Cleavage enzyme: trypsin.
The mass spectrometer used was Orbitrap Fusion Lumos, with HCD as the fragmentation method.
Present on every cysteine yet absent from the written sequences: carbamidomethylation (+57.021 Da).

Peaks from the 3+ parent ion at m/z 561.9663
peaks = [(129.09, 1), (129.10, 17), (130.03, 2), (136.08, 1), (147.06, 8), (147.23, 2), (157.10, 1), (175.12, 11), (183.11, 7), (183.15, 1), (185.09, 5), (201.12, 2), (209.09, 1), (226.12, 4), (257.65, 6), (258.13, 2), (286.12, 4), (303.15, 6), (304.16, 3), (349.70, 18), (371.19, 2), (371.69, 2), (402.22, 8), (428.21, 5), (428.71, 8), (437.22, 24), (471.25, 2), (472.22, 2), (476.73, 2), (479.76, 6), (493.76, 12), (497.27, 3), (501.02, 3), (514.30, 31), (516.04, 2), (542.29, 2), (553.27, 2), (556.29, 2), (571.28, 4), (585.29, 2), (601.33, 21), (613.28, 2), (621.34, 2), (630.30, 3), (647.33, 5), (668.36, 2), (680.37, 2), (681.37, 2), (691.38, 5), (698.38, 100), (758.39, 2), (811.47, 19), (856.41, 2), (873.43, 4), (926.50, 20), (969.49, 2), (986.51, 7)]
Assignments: y1 175.12; y2 304.16; y4 514.30; y4^2 257.65; y5 601.33; y6 698.38; y6^2 349.70; y7 811.47; y8 926.50; y12^2 691.38; b2 303.15; b3 402.22; b5 630.30; b6 758.39; b7 873.43; b7^2 437.22; b8 986.51; b8^2 493.76; b9^2 542.29; y4-17 497.27; y6-18 680.37; b2-17 286.12; b5-17 613.28; b6-17^2 371.19; b7-17 856.41; b7-18^2 428.21; b7-17^2 428.71; b8-17 969.49; precursor-17^3 556.29; int(PS-28) 157.10; int(PS) 185.09; int(NNKD) 472.22
Proposed peptide: CK(me)VNNKDLPSPIER
Assignment confidence: 0.90
Could also be: none
Molecular formula: C71H122N22O23S; Mass error: -0.2 ppm; Backbone bonds with an ion: 10 of 13; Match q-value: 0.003; Stretches of unproven order: C1-K2, P11-I12